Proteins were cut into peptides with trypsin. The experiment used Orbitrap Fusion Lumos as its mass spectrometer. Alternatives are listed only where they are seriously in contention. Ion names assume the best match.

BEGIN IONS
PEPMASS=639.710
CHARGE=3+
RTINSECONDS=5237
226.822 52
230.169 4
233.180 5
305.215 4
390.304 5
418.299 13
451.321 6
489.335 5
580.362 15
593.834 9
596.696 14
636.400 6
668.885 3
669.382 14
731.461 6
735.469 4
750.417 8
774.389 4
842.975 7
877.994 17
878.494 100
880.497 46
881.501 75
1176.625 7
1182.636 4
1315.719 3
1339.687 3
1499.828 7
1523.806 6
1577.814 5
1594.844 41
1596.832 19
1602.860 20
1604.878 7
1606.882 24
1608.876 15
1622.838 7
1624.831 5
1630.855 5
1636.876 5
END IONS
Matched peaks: {"whole tag": 305.215, "a1": 390.304, "b1": 418.299, "b2": 489.335, "y2": 580.362, "y8²⁺": 593.834, "b4": 731.461, "y11²⁺": 750.417, "y4": 774.389, "y11": 1499.828}
Call: [+304.2071]-IALESVLLGDK[+304.2071]E + a sodium ion in place of a proton (+21.982 Da) (site open), 0.40
Precursor neutral mass: 1916.108 Da